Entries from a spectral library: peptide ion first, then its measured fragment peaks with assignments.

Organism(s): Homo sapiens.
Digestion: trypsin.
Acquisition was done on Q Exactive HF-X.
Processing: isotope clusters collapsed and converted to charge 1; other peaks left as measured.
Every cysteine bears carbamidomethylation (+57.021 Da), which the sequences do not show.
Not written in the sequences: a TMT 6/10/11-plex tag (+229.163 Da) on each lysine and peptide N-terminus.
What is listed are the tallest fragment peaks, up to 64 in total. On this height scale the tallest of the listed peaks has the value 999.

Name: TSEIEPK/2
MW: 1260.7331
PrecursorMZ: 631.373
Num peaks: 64
102.055 47 E immonium
110.071 172
136.076 41
155.082 28
155.126 17
156.124 22
173.150 83
175.119 72
175.157 42
176.160 69
186.124 28
186.153 62
187.072 19
188.160 70
212.104 19
214.119 22
214.281 53
217.082 26 internal-SE
229.167 20
230.171 955 cleaved tag
248.181 36
255.146 17
272.173 74
287.193 55
298.177 17
303.224 108 a1
313.244 27
315.203 25
316.200 71
318.211 91
330.271 23
331.219 169 b1
376.277 223 y1
386.261 26
390.256 32 a2
402.256 21
418.251 84 b2
427.236 22
473.330 999 y2
519.299 101 a3
529.283 22 b3-18
547.294 400 b3
579.299 31
584.362 96 y3-18
594.312 38
602.372 131 y3
650.337 18
660.379 214 b4
707.358 26
715.457 68 y4
761.427 92 a5
771.410 19 b5-18
789.422 442 b5
844.504 23 y5
886.473 15 b6
904.486 26
931.533 77 y6
1032.582 55
1086.603 56
1089.614 19
1103.616 174
1106.625 326
1217.715 35
1243.733 82
P(correct): 99%

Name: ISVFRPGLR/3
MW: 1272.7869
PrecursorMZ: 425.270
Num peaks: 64
102.055 35
110.072 250
112.087 161 R-17 immonium
115.087 147
116.071 89
120.081 711 F immonium
136.076 88
155.082 88 internal-PG
157.109 39 y1-18
157.134 63
158.093 140 y1-17
158.131 45
159.113 79
160.144 71
161.141 65
175.119 619 y1
215.631 45
221.643 100 y4^2
230.171 487 cleaved tag
248.182 43
249.099 35
268.167 66 internal-PGL
285.193 36
287.151 129
288.204 32 y2
315.260 87 a1
329.240 77
343.255 171 b1
345.226 114 y3
365.234 42
376.277 134
382.246 47
412.277 64 b2-18
428.308 81
430.288 424 b2
442.278 756 y4
501.362 98 a3
511.346 63 b3-18
529.357 316 b3
581.353 89 y5-17
676.426 89 b4
693.452 87
728.423 173 y6-17
775.447 36
804.532 40 a5
815.499 42 b5-17
827.491 40 y7-17
832.527 134 b5
844.517 37 y7
849.571 98
871.515 34
914.520 196 y8-17
931.549 176 y8
958.607 60 a7
986.601 162 b7
1044.634 58
1071.691 290
1115.669 236
1118.680 369
1214.748 50
1273.798 999 precursor
1324.909 48
1480.027 47
1627.095 50
P(correct): 99%

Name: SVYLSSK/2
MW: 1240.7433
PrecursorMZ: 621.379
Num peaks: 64
101.071 16
110.071 136
112.087 18
120.081 20
136.076 61 Y immonium
155.126 26
156.124 20
158.093 20
158.130 15
158.136 22
159.092 36
167.118 16
173.150 77
175.119 82
175.157 40
176.160 48
186.153 60
188.160 70
195.113 17
214.132 32
214.142 16
229.167 22
230.171 999 cleaved tag
248.181 31
289.208 80 a1
301.244 52
309.156 19
313.245 26
317.203 289 b1
329.240 75
330.271 19
376.276 178 y1
386.260 33
388.276 123 a2
398.261 27 b2-18
414.288 25
416.271 231 b2
443.324 29
463.309 115 y2
473.329 40
490.319 16
528.372 19
550.340 291 y3
556.366 61
579.335 273 b3
587.373 45
663.424 153 y4
684.425 30
685.429 87
692.419 133 b4
779.451 61 b5
826.489 128 y5
866.486 16 b6
884.493 34
925.557 48 y6
986.541 21
1012.588 60
1066.611 17
1068.618 15
1083.625 153
1086.633 323
1143.669 97
1223.745 45
1241.751 725 precursor
P(correct): 99%